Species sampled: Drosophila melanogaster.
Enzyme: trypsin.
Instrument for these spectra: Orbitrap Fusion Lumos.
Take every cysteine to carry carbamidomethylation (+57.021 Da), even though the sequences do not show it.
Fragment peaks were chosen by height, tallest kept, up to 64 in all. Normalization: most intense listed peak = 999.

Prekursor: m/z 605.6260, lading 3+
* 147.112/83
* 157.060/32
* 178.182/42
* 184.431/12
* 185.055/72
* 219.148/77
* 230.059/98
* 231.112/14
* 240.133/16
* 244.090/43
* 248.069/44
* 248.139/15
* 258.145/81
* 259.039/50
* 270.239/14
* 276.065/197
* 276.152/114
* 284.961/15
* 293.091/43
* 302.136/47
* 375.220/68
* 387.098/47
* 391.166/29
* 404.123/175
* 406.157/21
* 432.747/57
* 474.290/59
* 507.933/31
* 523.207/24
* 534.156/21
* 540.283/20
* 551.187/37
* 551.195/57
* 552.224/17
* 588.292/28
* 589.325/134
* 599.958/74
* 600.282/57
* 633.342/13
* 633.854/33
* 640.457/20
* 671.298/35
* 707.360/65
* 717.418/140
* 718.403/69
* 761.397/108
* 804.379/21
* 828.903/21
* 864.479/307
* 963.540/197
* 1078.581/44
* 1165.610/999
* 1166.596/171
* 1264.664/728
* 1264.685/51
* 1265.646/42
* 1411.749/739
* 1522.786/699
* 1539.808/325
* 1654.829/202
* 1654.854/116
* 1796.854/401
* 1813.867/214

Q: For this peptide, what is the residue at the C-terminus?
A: K (lysine).

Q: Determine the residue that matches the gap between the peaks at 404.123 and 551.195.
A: The interval measures 147.072 and matches phenylalanine (F), residue mass 147.068.

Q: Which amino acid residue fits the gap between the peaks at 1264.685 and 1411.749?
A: With a residue mass of 147.068, phenylalanine (F) matches the gap of 147.064.

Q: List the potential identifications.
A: CDQFVSDVFKDVVEK (high)

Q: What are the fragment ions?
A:
mz,ion
147.112,y1+
276.152,y2+
375.220,y3+
474.290,y4+
589.325,y5+
717.418,y6+
864.479,y7+
432.747,y7++
963.540,y8+
1078.581,y9+
1165.610,y10+
1264.685,y11+
1411.749,y12+
1539.808,y13+
1654.829,y14+
276.065,b2+
404.123,b3+
551.195,b4+
671.298,b11++
258.145,y2-H2O+
1522.786,y13-NH3+
761.397,y13-H2O++
387.098,b3-NH3+
534.156,b4-NH3+
248.069,a2+
599.958,p-NH3+++
302.136,int VSD

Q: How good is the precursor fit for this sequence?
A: The theoretical m/z is 605.6258, which gives an error of +0.3 ppm.

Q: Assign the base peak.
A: The m/z 1165.610 peak is y10+, meaning the last 10 residues (SDVFKDVVEK), charge 1+.